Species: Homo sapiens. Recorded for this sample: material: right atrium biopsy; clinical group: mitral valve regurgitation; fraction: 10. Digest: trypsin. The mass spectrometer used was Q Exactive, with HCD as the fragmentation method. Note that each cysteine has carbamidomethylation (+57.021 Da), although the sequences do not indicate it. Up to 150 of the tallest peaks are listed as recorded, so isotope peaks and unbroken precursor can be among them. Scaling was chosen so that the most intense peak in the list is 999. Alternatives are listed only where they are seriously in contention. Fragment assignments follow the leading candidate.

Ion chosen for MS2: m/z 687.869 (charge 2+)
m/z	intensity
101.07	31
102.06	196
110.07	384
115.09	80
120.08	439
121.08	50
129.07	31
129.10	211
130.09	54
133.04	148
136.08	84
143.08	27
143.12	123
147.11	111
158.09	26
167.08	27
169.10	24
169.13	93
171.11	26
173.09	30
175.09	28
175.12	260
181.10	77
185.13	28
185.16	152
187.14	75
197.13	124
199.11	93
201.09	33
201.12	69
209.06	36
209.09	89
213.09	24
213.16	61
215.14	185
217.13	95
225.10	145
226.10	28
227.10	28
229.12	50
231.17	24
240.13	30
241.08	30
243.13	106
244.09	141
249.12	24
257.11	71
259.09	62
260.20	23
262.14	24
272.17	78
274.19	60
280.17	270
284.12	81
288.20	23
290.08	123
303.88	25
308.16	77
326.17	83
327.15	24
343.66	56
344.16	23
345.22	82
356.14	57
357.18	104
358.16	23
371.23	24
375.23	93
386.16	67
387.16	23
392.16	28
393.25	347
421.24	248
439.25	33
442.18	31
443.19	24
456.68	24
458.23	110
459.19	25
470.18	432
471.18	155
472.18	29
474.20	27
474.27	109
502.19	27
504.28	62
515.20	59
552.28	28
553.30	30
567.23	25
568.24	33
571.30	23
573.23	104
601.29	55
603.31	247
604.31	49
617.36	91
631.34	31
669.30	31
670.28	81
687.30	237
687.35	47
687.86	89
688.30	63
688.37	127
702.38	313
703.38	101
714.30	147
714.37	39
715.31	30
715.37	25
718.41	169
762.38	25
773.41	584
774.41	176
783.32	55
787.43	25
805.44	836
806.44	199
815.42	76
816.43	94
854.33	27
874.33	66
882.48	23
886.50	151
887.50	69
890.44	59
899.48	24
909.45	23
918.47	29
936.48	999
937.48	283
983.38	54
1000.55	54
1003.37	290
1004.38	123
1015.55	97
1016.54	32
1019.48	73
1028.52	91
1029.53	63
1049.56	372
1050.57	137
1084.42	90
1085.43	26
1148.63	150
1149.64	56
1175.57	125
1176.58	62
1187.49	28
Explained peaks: a1 102.06, y1-17 158.09, y1 175.12, a2 199.11, b2-18 209.09, b2 227.10, y2 274.19, b3-18 308.16, b3 326.17, y3 375.23, b4-18 421.24, b4 439.25, y4 504.28, b5-18 552.28, y5 617.36, p^2+ 687.86, p^2+ 13C 688.37, y6 718.41, y7-18 787.43, y7 805.44, y7 13C 806.44, y8-18 918.47, y8 936.48, y8 13C 937.48, y9 1049.56, y9 13C 1050.57, y10 1148.63, y10 13C 1149.64
ID: EPVIMSTLETVR - near certain
Mods: none
Molecular formula: C59H103N15O20S
Share of listed intensity explained: 32%
Bonds covered: 10 of 11
From protein: Dystrophin (DMD, P11532)
Order taken from the database: E1-P2